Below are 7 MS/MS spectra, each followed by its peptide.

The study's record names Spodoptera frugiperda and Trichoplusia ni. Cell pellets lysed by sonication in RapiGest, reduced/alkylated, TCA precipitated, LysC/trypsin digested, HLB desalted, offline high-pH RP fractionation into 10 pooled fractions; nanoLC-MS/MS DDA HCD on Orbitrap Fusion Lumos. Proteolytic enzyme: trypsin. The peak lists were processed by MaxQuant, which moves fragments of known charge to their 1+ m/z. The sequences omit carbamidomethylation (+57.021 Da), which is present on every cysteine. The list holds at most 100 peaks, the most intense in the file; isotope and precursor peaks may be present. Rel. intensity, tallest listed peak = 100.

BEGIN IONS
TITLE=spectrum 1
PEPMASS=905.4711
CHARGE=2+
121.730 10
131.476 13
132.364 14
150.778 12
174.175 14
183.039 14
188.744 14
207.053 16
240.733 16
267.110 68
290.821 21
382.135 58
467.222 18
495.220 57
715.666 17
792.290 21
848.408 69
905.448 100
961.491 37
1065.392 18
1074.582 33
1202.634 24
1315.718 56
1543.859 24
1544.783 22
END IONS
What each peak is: 848.408 [y8], 961.491 [y9 +L], 1074.582 [y10 +L], 1202.634 [y11 +Q], 1315.718 [y12 +L], 267.110 [b2 +HE], 382.135 [b3 +D], 495.220 [b4 +I], 467.222 [a4]
Best candidate: HEDILQLLASAEESVR
Posterior probability: 0.90
Competing matches: n/a

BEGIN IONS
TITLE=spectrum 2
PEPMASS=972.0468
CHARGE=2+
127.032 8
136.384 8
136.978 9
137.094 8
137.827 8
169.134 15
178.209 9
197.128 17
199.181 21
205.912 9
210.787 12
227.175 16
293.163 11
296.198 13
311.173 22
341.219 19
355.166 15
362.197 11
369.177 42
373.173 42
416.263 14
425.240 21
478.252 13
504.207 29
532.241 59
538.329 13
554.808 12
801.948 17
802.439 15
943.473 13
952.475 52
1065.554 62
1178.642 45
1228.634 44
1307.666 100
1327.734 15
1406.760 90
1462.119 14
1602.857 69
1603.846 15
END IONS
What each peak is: 952.475 [y8], 1065.554 [y9 +L], 1178.642 [y10 +L], 1307.666 [y11 +E], 1406.760 [y12 +V], 1602.857 [y14 +PV], 801.948 [y14 2+], 227.175 [b2 +IL], 341.219 [b3 +N], 199.181 [a2], 169.134 [int. PV-CO], 197.128 [int. PV], 296.198 [int. PVV], 311.173 [int. NPV], 425.240 [int. PVVE]
Best candidate: ILNPVVELLTSDYNKPK
Posterior probability: 0.90
Competing matches: n/a

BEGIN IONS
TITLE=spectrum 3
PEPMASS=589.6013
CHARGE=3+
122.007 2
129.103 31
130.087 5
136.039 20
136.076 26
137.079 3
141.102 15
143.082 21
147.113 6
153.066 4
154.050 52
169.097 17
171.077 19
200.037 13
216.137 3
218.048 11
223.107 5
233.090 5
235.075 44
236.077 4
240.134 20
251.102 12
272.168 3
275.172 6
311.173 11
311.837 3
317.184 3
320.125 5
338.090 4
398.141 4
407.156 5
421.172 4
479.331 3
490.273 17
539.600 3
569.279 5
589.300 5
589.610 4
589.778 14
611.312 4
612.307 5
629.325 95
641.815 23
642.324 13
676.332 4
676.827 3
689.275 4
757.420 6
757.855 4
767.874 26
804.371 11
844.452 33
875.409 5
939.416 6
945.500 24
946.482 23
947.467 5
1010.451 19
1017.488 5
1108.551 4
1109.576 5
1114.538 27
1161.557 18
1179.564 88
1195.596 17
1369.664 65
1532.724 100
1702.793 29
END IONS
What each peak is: 147.113 [y1 +K], 275.172 [y2 +Q], 629.325 [y5 +PEQ], 757.420 [y6 +K], 844.452 [y7 +S], 945.500 [y8 +T], 1195.596 [y10 +SY], 641.815 [y11 2+ +S], 1369.664 [y12 +S], 1532.724 [y13 +Y], 235.075 [b2 +SM(+15.99)], 398.141 [b3 +Y], 129.103 [y1-H2O], 130.087 [y1-NH3], 611.312 [y5-H2O], 676.332 [y12-H2O 2+], 757.855 [y13-H2O 2+], 171.077 [b2-CH4SO], 421.172 [b4-CH4SO], 223.107 [int. YS-CO], 233.090 [int. YS-H2O], 251.102 [int. YS], 317.184 [int. TSK], 136.076 [imm. Y], 137.079 [imm. Y 13C], 236.077 [b2 13C]
Best candidate: SM(+15.99)YSSSYTSKPEQQK
Posterior probability: 0.99
Competing matches: n/a

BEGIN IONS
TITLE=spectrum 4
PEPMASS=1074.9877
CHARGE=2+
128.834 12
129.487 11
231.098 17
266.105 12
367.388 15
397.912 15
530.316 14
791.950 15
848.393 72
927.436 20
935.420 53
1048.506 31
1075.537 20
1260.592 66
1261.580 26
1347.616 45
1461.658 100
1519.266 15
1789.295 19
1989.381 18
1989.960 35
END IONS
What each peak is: 848.393 [y7], 935.420 [y8 +S], 1048.506 [y9 +L], 1260.592 [y11 +PD], 1347.616 [y12 +S], 1461.658 [y13 +N], 231.098 [b2 +TE]
Best candidate: TESPSSVNSPDLSPSPDNYR
Posterior probability: 0.90
Competing matches: n/a

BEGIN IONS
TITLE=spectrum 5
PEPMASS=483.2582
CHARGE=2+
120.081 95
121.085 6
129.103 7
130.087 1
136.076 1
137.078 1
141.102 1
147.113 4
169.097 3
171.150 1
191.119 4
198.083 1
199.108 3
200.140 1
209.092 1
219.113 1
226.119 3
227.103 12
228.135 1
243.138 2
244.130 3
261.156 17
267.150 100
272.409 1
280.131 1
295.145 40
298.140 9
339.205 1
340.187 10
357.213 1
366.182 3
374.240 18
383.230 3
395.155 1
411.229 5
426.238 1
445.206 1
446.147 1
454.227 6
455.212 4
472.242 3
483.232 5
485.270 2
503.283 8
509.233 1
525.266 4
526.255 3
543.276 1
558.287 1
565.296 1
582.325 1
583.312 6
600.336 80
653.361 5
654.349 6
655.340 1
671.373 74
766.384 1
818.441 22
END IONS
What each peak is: 147.113 [y1 +K], 261.156 [y2 +N], 374.240 [y3 +L], 503.283 [y4 +E], 600.336 [y5 +P], 671.373 [y6 +A], 818.441 [y7 +F], 295.145 [b2 +FF], 366.182 [b3 +A], 129.103 [y1-H2O], 130.087 [y1-NH3], 244.130 [y2-NH3], 357.213 [y3-NH3], 485.270 [y4-H2O], 243.138 [y4-H2O 2+], 582.325 [y5-H2O], 583.312 [y5-NH3], 653.361 [y6-H2O], 654.349 [y6-NH3], 267.150 [a2], 141.102 [int. AP-CO], 169.097 [int. AP], 191.119 [int. FA-CO], 199.108 [int. PE-CO], 200.140 [int. LN-CO], 209.092 [int. PE-H2O], 219.113 [int. FA], 227.103 [int. PE], 228.135 [int. LN], 280.131 [int. APE-H2O], 298.140 [int. APE], 340.187 [int. PEL], 445.206 [int. FAPE], 454.227 [int. PELN], 120.081 [imm. F], 121.085 [imm. F 13C]
Best candidate: FFAPELNK
Posterior probability: 0.99
Competing matches: n/a

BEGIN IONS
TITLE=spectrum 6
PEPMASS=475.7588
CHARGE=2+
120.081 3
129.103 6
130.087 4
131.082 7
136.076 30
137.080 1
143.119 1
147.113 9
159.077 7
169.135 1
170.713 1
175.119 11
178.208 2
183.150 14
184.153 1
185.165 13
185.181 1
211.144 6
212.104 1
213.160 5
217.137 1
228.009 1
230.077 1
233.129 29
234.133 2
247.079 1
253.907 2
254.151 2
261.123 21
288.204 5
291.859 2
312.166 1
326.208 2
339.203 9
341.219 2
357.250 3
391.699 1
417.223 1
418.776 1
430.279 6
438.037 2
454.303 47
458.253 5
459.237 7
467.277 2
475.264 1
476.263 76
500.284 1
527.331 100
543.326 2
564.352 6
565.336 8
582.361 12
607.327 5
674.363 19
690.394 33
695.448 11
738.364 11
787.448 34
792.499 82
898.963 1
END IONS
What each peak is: 175.119 [y1 +R], 430.279 [y4 +GVV], 527.331 [y5 +P], 690.394 [y6 +Y], 787.448 [y7 +P], 261.123 [b2 +YP], 233.129 [a2], 254.151 [int. PGV], 136.076 [imm. Y], 137.080 [imm. Y 13C], 234.133 [a2 13C]
Best candidate: YPYPGVVR
Posterior probability: 0.98
Competing matches: n/a

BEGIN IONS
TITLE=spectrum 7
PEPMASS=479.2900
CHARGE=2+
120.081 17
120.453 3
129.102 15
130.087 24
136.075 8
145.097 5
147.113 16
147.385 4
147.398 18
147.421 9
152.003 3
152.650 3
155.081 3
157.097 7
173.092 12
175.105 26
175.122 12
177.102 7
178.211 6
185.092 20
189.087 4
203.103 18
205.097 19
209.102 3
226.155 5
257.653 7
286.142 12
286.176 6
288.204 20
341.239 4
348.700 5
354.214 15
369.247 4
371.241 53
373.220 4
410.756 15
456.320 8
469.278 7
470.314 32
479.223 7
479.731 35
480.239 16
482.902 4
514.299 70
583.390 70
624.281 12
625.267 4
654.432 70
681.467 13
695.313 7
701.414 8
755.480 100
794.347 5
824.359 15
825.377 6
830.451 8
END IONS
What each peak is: 175.122 [y1 +R], 371.241 [y3 +PV], 470.314 [y4 +V], 583.390 [y5 +L], 654.432 [y6 +A], 755.480 [y7 +T], 203.103 [b2 +TT], 354.214 [y3-NH3], 185.092 [b2-H2O], 286.142 [b3-H2O], 175.105 [a2], 145.097 [int. TA-CO], 155.081 [int. TA-H2O], 173.092 [int. TA], 286.176 [int. TAL]
Best candidate: TTTALVPVR
Posterior probability: 0.99
Competing matches: n/a